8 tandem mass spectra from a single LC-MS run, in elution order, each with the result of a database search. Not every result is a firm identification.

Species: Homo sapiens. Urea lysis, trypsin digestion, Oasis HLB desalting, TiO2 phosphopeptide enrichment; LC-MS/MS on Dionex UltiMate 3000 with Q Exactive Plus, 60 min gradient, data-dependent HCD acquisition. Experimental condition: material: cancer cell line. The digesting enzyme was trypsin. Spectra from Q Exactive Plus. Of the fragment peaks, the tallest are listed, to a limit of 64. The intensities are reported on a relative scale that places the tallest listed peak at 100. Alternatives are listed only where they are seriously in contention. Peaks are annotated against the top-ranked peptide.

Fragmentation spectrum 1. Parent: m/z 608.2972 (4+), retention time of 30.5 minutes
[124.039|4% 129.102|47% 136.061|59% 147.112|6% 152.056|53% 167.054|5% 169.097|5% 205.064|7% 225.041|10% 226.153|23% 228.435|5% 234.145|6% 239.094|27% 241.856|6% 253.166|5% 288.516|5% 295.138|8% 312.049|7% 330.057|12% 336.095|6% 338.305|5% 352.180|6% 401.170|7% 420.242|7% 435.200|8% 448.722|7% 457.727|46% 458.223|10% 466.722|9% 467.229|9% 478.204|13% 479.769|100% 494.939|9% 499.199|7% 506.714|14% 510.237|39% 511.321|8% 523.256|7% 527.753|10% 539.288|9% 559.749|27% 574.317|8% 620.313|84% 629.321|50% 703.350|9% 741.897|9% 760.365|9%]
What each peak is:
147.112: y1 +K
234.145: y2 +S
420.242: y4 +VS
479.769: y9(2+)
629.321: y12(2+) +PSD
741.897: y14(2+) +PK
494.939: y14(3+)
129.102: y1-H2O
620.313: y12-H2O(2+)
Leading candidate: T[Phospho]PDGNKSPAPKPSDLRPGDVSSK
Confidence in the match: uncertain, 50%
Alternatives: TPDGNKS[Phospho]PAPKPSDLRPGDVSSK (uncertain, 40%)

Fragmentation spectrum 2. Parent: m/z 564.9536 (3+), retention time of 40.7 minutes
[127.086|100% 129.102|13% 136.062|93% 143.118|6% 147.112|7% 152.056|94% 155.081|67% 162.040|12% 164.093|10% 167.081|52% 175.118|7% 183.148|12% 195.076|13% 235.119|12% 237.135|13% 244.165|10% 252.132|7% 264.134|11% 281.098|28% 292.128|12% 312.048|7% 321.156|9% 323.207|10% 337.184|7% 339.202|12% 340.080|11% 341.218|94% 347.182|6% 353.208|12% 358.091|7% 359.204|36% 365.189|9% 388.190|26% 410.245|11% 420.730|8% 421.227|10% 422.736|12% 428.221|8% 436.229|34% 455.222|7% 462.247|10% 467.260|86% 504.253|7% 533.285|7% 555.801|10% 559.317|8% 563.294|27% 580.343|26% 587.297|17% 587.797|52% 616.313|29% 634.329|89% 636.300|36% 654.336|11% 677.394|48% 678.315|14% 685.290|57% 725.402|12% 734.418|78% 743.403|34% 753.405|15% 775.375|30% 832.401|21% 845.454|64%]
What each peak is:
147.112: y1 +K
244.165: y2 +P
341.218: y3 +P
678.315: y6 +LGS[Phospho]
775.375: y7 +P
388.190: y7(2+)
832.401: y8 +G
563.294: b5
634.329: b6 +A
129.102: y1-H2O
323.207: y3-H2O
467.260: y5-H3PO4
580.343: y6-H3PO4
677.394: y7-H3PO4
339.202: y7-H3PO4(2+)
734.418: y8-H3PO4
616.313: b6-H2O
555.801: b11-H2O(2+)
436.229: int. HVQA
462.247: int. PHVQ
533.285: int. PHVQA
Leading candidate: TPHVQAVQGPLGS[Phospho]PPK
Confidence in the match: secure, 99%

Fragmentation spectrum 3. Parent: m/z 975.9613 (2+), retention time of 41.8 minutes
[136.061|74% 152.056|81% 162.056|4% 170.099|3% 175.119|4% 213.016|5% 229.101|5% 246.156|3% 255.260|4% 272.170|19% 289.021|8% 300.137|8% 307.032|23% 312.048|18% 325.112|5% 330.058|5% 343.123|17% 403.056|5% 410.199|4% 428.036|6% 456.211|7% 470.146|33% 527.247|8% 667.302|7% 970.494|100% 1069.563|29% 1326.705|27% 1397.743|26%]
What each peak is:
175.119: y1 +R
272.170: y2 +P
970.494: y8
1069.563: y9 +V
1326.705: y12 +GTV
1397.743: y13 +A
343.123: b4-H3PO4
456.211: b5-H3PO4
527.247: b6-H3PO4
Leading candidate: S[Phospho]TGDIAGTVVPETNKEPR
Confidence in the match: favoured, 65%
Alternatives: ST[Phospho]GDIAGTVVPETNKEPR (outside chance, 25%)

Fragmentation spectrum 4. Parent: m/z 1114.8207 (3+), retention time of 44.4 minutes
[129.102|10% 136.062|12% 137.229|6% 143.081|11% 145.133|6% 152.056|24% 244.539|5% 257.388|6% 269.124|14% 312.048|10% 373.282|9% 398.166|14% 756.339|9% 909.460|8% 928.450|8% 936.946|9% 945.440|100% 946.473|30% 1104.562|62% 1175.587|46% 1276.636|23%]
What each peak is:
373.282: y3 +ILK
946.473: y8
1104.562: y10 +GT
1175.587: y11 +A
1276.636: y12 +T
945.440: y18(2+)
143.081: b2 +AA
129.102: y1-H2O
269.124: b4-H3PO4
398.166: int. PGQD
Leading candidate: AAGS[Phospho]PSSSDQDEKLPGQDESTAGTSEQNDILK
Confidence in the match: favoured, 65%
Alternatives: AAGSPSSS[Phospho]DQDEKLPGQDESTAGTSEQNDILK (outside chance, 10%); AAGSPSS[Phospho]SDQDEKLPGQDESTAGTSEQNDILK (outside chance, 10%); AAGSPS[Phospho]SSDQDEKLPGQDESTAGTSEQNDILK (outside chance, 5%)

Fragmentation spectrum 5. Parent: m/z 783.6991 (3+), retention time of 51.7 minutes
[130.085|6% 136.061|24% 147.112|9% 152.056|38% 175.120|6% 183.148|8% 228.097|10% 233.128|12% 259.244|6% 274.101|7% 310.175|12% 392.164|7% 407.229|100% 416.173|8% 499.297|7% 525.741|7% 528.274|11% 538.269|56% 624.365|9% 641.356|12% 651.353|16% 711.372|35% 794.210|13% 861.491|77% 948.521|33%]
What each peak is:
147.112: y1 +K
310.175: y2 +Y
407.229: y3 +P
538.269: y4 +M
651.353: y5 +I
861.491: y7 +PI
948.521: y8 +S
130.085: y1-NH3
528.274: b6-H3PO4
641.356: b7-H3PO4
274.101: int. SGE
392.164: int. MPY
Leading candidate: S[Phospho]KSTAALSGEAASC[Carbamidomethyl]SPIIMPYK
Confidence in the match: uncertain, 40%
Alternatives: SKS[Phospho]TAALSGEAASC[Carbamidomethyl]SPIIMPYK (outside chance, 25%); SKST[Phospho]AALSGEAASC[Carbamidomethyl]SPIIMPYK (outside chance, 15%)

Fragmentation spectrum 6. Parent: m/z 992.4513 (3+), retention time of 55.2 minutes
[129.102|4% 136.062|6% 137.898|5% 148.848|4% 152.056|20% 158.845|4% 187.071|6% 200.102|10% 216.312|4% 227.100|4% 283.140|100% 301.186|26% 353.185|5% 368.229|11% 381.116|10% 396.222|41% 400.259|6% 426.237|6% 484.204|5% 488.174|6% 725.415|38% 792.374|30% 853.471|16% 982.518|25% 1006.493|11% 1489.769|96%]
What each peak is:
301.186: y3 +GPK
400.259: y4 +V
725.415: y7 +PEV
853.471: y9 +GA
982.518: y10 +E
129.102: y1-H2O
Leading candidate: TGSVQT[Phospho]PPDLESSEEVDAAEGAPEVVGPK
Confidence in the match: outside chance, 35%
Alternatives: TGS[Phospho]VQTPPDLESSEEVDAAEGAPEVVGPK (outside chance, 10%); T[Phospho]GSVQTPPDLESSEEVDAAEGAPEVVGPK (outside chance, 5%)

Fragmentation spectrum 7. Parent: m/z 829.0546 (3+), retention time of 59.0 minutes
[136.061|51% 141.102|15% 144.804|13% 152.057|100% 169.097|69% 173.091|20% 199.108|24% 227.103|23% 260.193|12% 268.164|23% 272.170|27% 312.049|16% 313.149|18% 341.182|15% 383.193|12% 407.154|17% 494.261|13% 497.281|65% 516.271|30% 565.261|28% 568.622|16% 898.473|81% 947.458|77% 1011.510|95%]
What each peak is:
272.170: y2 +PR
497.281: y4 +PQ
565.261: y9(2+)
169.097: b2 +AP
268.164: b3 +V
494.261: b5 +PE
516.271: y9-H3PO4(2+)
947.458: y17-H3PO4(2+)
141.102: a2
199.108: int. PE-CO
227.103: int. PE
383.193: int. PGLD
Leading candidate: APVPEPGLDLSLS[Phospho]PRPDS[Phospho]PQPR
Confidence in the match: favoured, 80%
Alternatives: APVPEPGLDLS[Phospho]LSPRPDS[Phospho]PQPR (outside chance, 10%)

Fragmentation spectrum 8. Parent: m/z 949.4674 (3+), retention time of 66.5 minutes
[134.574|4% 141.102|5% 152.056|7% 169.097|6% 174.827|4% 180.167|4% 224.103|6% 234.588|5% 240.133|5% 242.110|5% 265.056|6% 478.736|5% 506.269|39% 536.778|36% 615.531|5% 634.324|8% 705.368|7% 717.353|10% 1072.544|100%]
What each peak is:
506.269: y4
634.324: y5 +Q
705.368: y6 +A
1072.544: y10
536.778: y10(2+)
242.110: b3 +SPG
717.353: b7
224.103: b3-H2O
141.102: int. PA-CO
169.097: int. PA
240.133: int. PAA
265.056: int. S[Phospho]P
Leading candidate: SPGSIFQPQLADVS[Phospho]PGLPAAQAQPSFR
Confidence in the match: uncertain, 50%
Alternatives: S[Phospho]PGSIFQPQLADVSPGLPAAQAQPSFR (outside chance, 5%)